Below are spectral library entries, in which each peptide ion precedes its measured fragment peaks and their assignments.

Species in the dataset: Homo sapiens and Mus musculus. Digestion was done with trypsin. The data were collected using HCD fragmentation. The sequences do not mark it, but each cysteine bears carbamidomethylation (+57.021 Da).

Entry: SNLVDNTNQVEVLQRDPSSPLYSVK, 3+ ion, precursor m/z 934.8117
110.07, 0.58
129.10, 0.22 "y1-18"
147.11, 0.11 "y1"
183.15, 0.10
185.06, 0.07 "b2-17"
185.16, 0.13
202.08, 0.76 "b2"
270.15, 0.07
315.17, 0.57 "b3"
476.26, 0.07
496.28, 0.08 "y4"
594.27, 0.09
707.35, 0.12
715.86, 0.09
745.40, 0.13 "y13^2"
745.88, 0.07
754.88, 0.08
794.94, 0.07 "y14^2"
845.42, 0.21
853.42, 0.10
859.46, 0.21 "y15^2"
864.42, 0.10
886.43, 0.07
886.92, 0.09
896.78, 0.31
897.46, 0.21
903.43, 0.08
908.99, 0.15 "y16^2"
916.44, 0.09
917.44, 0.09
923.12, 0.09
925.44, 0.07
928.46, 0.10
928.80, 0.22 "prec-18^3"
973.02, 0.08 "y17^2"
977.53, 0.19 "y9"
1030.04, 0.19 "y18^2"
1031.01, 0.07
1048.04, 0.07
1080.56, 0.16 "y19^2"
1092.07, 0.07
1129.07, 0.11 "y20-17^2"
1135.08, 0.07
1137.60, 0.23
1138.07, 0.22
1146.58, 0.13
1147.57, 0.08
1163.58, 0.19
1186.08, 0.09 "y21-18^2"
1186.59, 0.20 "y21-17^2"
1195.10, 1.00 "y21^2"
1199.08, 0.22
1199.60, 0.11
1236.14, 0.09 "y22-17^2"
1244.63, 0.36 "y22^2"
1245.58, 0.07
1249.66, 0.08
1293.66, 0.24
1296.14, 0.17
1301.17, 0.07 "y23^2"
1301.69, 0.10
1371.70, 0.52
1412.66, 0.12
1430.72, 0.08
Conf.: firm

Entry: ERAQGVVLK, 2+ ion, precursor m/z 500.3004
110.07, 0.06
115.09, 0.02
120.08, 0.08
128.08, 0.05
129.10, 0.44 "y1-18"
130.09, 0.30 "y1-17"
136.08, 0.03
147.11, 0.63 "y1"
147.13, 0.02
175.12, 0.05
184.07, 0.02
187.14, 0.24
206.10, 0.02
215.14, 0.07
221.13, 0.03
226.12, 0.03
242.19, 0.05 "y2-18"
251.12, 0.05
260.20, 0.35 "y2"
262.15, 0.05
269.12, 0.03 "b2-17"
298.17, 0.02
307.17, 0.14
321.17, 0.09 "b6^2"
356.71, 0.03
359.26, 0.08 "y3"
370.70, 0.04 "b7^2"
377.19, 0.02
387.20, 0.02
395.20, 0.06
435.78, 0.09 "y8^2"
484.24, 0.02
485.24, 0.02 "b4"
491.30, 0.10 "prec-18^2"
515.35, 0.02 "y5"
542.27, 0.10 "b5"
543.77, 0.02
558.30, 0.04
560.28, 0.03
568.27, 0.03
592.29, 0.16
596.79, 0.03
610.29, 0.02
611.36, 0.02
613.34, 0.10 "a6"
616.30, 0.02
620.81, 0.06
624.30, 0.03 "b6-17"
625.30, 0.08
641.34, 0.51 "b6"
642.82, 0.16
712.41, 0.31 "a7"
714.45, 0.03 "y7"
722.40, 0.03 "b7-18"
723.38, 0.03
739.40, 0.04
740.40, 1.00 "b7"
756.36, 0.02
759.39, 0.02
825.49, 0.25 "a8"
853.49, 0.49 "b8"
870.51, 0.02
871.51, 0.05
941.44, 0.02
Conf.: firm

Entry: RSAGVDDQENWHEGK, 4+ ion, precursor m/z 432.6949
110.07, 0.07 "imm H"
111.50, 0.03
125.11, 0.05
129.10, 0.22 "y1-18"
130.09, 0.12 "y1-17"
133.06, 0.04
142.12, 0.11
147.11, 0.24 "y1"
152.11, 0.07
159.09, 0.05 "imm W"
169.13, 0.07
171.11, 0.04
187.14, 0.55
188.14, 0.04
189.09, 0.07
203.07, 0.03
204.13, 0.09 "y2"
215.14, 0.26
217.08, 0.05
218.14, 0.03
231.06, 0.05
244.09, 0.04
258.15, 0.03
267.11, 0.05
278.15, 0.12
302.10, 0.05
312.16, 0.03
315.17, 0.14 "b3"
320.14, 0.03
323.70, 0.05
344.20, 0.09 "a4"
349.19, 0.16
372.20, 0.74 "b4"
373.14, 0.08
410.78, 0.03
423.71, 0.08
443.27, 0.15 "a5"
447.25, 0.04
464.22, 0.07
470.23, 0.10 "y4"
471.26, 0.15 "b5"
505.72, 0.06 "y8-17^2"
506.22, 0.07 "y8-17^2 M+1"
535.25, 0.19
536.25, 0.05
586.30, 0.06 "b6"
589.13, 0.04
599.32, 0.05
629.26, 0.05 "y10^2"
646.38, 0.07
650.28, 0.88
656.32, 0.04 "y5"
716.35, 0.04
733.33, 0.05
751.33, 1.00
761.31, 0.13
770.37, 0.08 "y6"
780.39, 0.05
899.39, 0.04 "y7"
1040.00, 0.04
Conf.: good

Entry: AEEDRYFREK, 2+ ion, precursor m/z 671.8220
129.10, 0.02 "y1-18"
147.11, 0.01 "y1"
157.11, 0.02
173.09, 0.04 "a2"
175.12, 0.03
201.09, 0.04 "b2"
258.14, 0.01 "y2-18"
288.20, 0.06
385.70, 0.05
432.25, 0.02 "y3"
440.75, 0.01 "y6-18^2"
441.23, 0.02 "y6-17^2"
443.21, 0.03
449.75, 0.16 "y6^2"
449.82, 0.01
498.25, 0.01
498.75, 0.01 "y7-17^2"
507.26, 0.10 "y7^2"
507.74, 0.04
534.25, 0.06 "b8^2"
543.26, 0.05
546.29, 0.03
563.27, 0.04 "y8-17^2"
571.78, 0.13 "y8^2"
584.77, 0.04
598.77, 0.07 "b9^2"
601.26, 0.02 "b5"
607.29, 0.01
607.77, 1.00
608.40, 0.01
641.80, 0.03
645.30, 0.01
650.81, 0.03
654.31, 0.03
654.80, 0.02
662.36, 0.06
662.82, 0.16 "prec-18^2"
663.31, 0.38 "prec-17^2"
742.39, 0.03 "y5"
764.32, 0.01 "b6"
795.44, 0.04
837.42, 0.01
911.40, 0.02 "b7"
996.48, 0.02 "y7-17"
997.44, 0.02
1025.48, 0.01
1050.45, 0.01
1053.53, 0.03
1125.52, 0.03 "y8-17"
1166.62, 0.01
1184.62, 0.01
Conf.: firm

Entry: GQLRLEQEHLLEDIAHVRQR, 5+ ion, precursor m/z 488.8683
110.07, 0.26 "imm H"
120.08, 0.04
129.07, 0.11
141.07, 0.07
152.03, 0.07
169.06, 0.17 "b2-17"
175.12, 0.05 "y1"
186.09, 0.16 "b2"
339.69, 0.03 "y5-17^2"
348.21, 0.09 "y5^2"
383.73, 0.27 "y6^2"
439.75, 0.09
440.27, 0.28 "y7^2"
453.74, 0.18
473.86, 0.04
474.06, 0.05
474.26, 0.05
474.46, 0.05
478.86, 0.04
481.86, 0.04
482.06, 0.16
482.26, 0.16
482.46, 0.11
482.66, 0.03
485.46, 0.04 "prec-17^5"
485.66, 0.04 "prec-17^5 M+1"
496.28, 0.10 "y12^3"
497.78, 0.19 "y8^2"
509.26, 0.08
510.28, 0.06
529.26, 0.04
532.29, 0.04
536.29, 0.10
536.54, 0.10
537.77, 0.07 "b9-17^2"
546.28, 0.07 "b9^2"
553.30, 0.04 "y9-18^2"
560.06, 0.07
560.31, 0.12
560.56, 0.13
562.30, 0.30 "y9^2"
564.57, 0.88
564.81, 1.00
565.80, 0.03
575.98, 0.04
576.31, 0.07
587.82, 0.04
588.07, 0.08
588.32, 0.09
592.32, 0.49
592.57, 0.48
594.31, 0.04 "b10-17^2"
596.83, 0.06
610.33, 0.03 "y10-17^2"
618.84, 0.53 "y10^2"
618.98, 0.04
675.39, 0.29 "y11^2"
743.91, 0.05 "y12^2"
744.40, 0.09
769.42, 0.10
772.89, 0.04 "b13-17^2"
781.40, 0.06 "b13^2"
880.45, 0.05
906.48, 0.04
Conf.: firm